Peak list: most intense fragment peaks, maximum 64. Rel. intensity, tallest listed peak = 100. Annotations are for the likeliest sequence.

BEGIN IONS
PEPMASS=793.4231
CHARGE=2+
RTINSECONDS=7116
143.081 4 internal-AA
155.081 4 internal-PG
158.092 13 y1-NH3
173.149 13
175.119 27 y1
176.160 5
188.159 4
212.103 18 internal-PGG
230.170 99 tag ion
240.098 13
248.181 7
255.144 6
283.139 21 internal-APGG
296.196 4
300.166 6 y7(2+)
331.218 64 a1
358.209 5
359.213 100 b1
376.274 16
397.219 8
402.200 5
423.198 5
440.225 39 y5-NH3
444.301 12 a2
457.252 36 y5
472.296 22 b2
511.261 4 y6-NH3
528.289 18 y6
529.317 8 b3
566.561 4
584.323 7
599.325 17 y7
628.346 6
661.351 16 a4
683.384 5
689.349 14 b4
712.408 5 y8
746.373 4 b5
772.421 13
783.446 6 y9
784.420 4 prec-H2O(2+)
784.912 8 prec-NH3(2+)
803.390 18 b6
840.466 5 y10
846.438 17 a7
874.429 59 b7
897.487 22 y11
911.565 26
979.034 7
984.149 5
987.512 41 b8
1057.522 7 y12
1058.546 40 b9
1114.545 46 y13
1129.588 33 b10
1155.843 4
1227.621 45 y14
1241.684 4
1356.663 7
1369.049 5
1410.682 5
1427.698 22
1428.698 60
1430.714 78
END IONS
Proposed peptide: [TMT6plex]-ELGC[Carbamidomethyl]GGALAAPGGAR 0.99
Error: +4.5 ppm; Intensity explained: 72%; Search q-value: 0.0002; Protein: Soluble scavenger receptor cysteine-rich domain-containing protein SSC5D (SSC5D, A1L4H1); Measured neutral mass: 1584.832 Da; Order taken from the database: P11-A14

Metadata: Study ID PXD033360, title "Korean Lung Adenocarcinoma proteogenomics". Species of origin: Homo sapiens. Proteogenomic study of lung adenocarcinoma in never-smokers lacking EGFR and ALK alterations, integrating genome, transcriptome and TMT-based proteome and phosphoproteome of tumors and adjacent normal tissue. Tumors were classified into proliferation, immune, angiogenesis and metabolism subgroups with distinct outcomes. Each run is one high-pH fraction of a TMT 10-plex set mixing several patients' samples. Sample details: material: lung tissue; clinical group: never-smoker lung adenocarcinoma without EGFR or ALK alteration; extract: tryptic peptides, high-pH reversed-phase fraction, global proteome; fraction: 10. The sample was digested using trypsin. Instrument: Q Exactive (fragmentation by HCD).